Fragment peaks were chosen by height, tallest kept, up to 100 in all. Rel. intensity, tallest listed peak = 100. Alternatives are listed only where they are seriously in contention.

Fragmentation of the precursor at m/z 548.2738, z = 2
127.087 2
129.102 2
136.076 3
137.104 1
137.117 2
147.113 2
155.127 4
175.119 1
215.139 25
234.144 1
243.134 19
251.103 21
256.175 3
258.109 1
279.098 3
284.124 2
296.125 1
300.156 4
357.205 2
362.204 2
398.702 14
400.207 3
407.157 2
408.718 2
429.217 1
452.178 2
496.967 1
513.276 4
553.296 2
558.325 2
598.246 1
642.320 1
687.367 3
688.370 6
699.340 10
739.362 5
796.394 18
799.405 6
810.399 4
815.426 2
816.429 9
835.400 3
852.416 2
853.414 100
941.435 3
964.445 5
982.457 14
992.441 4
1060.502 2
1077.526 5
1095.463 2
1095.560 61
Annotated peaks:
853.414: y8
215.139: a2
243.134: b2
796.394: y7
982.457: y9
398.702: y7(2+)
699.340: y6
964.445: y9-H2O
300.156: b3
513.276: y4
155.127: y1
256.175: y2
835.400: y8-H2O
137.117: y1-H2O
284.124: internal EGP
642.320: y5
258.109: internal EQ
Peptide: LEGPGEQETK(+8.01)
Certainty: near certain, 99%
Mods: a heavy SILAC label on K10 | Chemical formula: C39[13C]6H74N10[15N]2O19 | Theoretical neutral mass: 1094.5335 Da | Precursor error: -0.4 ppm | Backbone bonds with an ion: 8 of 9 | Order not shown by the fragments: Q7-E8

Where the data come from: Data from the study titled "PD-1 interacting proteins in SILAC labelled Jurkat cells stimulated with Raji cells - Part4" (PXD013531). The sample was sourced from Homo sapiens. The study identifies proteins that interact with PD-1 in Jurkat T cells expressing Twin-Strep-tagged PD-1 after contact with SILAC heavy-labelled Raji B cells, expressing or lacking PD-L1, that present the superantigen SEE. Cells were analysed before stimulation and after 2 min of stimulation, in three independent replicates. Recorded for this sample: strain: Jurkat T cells with heavy-labelled Raji B cells; material: PD-1-OST affinity-purified complexes from cell lysate; extract: Strep-Tactin affinity purification. Protein cleavage by trypsin. The instrument in this experiment was Orbitrap Fusion Lumos. Processing: isotope clusters collapsed and converted to charge 1; other peaks left as measured.